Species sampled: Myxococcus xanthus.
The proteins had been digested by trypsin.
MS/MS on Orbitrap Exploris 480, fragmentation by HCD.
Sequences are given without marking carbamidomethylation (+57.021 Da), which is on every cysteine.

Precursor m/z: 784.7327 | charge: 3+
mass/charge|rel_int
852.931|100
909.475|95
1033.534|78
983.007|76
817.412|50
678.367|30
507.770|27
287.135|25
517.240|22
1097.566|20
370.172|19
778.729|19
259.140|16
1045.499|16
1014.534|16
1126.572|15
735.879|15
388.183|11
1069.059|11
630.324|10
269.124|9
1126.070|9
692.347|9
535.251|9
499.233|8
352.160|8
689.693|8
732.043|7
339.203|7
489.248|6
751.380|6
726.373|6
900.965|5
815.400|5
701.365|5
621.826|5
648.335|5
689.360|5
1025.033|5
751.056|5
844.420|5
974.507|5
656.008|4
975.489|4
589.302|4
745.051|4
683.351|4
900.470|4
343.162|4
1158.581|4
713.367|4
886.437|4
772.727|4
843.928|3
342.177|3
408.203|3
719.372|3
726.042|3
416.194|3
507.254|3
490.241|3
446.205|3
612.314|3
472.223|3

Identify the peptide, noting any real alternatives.
TGGATFLAYDLIDKAPEERER [0.99]

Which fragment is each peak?
259.140 a4, 269.124 b4-H2O, 287.135 b4, 370.172 b5-H2O, 388.183 b5, 408.203 y6++, 507.254 a6, 507.770 y8++, 517.240 b6-H2O, 535.251 b6, 589.302 y4, 621.826 y10++, 630.324 b7-H2O, 648.335 b7, 678.367 y11++, 701.365 b8-H2O, 719.372 b8, 732.043 y19+++, 735.879 y12++, 778.729 precursor-H2O+++, 815.400 y6, 817.412 y13++, 843.928 y14-H2O++, 844.420 y14-NH3++, 852.931 y14++, 886.437 y7, 900.470 y15-H2O++, 900.965 y15-NH3++, 909.475 y15++, 983.007 y16++, 1014.534 y8, 1033.534 y17++, 1069.059 y18++, 1097.566 y19++, 1126.070 y20++, 1126.572 y20++ isotope